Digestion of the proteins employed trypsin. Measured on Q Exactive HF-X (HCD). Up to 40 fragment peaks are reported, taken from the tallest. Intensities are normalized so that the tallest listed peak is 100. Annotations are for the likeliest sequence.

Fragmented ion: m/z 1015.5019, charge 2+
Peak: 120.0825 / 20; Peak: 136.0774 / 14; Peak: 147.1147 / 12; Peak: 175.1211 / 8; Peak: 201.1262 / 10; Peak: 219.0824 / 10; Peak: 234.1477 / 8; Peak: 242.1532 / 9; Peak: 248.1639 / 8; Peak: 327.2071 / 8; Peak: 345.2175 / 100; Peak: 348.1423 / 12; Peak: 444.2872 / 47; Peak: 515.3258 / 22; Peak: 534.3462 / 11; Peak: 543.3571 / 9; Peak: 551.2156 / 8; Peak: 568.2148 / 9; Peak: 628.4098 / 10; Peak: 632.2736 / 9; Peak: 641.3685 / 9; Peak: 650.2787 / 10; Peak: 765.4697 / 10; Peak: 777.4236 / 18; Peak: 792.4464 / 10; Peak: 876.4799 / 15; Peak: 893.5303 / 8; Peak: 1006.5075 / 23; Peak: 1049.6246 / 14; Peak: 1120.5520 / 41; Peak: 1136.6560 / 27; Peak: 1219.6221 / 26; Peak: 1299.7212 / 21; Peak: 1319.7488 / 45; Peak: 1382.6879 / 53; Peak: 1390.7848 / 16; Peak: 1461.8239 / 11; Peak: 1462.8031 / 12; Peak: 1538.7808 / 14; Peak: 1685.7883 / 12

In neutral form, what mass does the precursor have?
Neutral mass = 2 × (m/z − 1.00728) = 2028.989 Da.

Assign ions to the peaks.
147.11 = y1; 248.16 = y2; 345.22 = y3; 515.33 = y5; 628.41 = y6; 765.47 = y7; 893.53 = y8; 1049.62 = y10; 1136.66 = y11; 1299.72 = y12; 219.08 = b2; 568.21 = b5; 1685.79 = b15; 327.21 = y3-H2O; 348.14 = b3-H2O; 120.08 = imm(F); 136.08 = imm(Y)

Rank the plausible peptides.
MSFSDYYSGVQHIGIPTK 99%
Looks chimeric with: GYDSAGVYVNGGDAGDFLVR (2+, m/z 1016.49): 175.12 = y1; 534.35 = y4; 551.22 = b6; 1006.51 = y10; 1120.55 = y11; 1219.62 = y12; 1382.69 = y13; 1538.78 = y15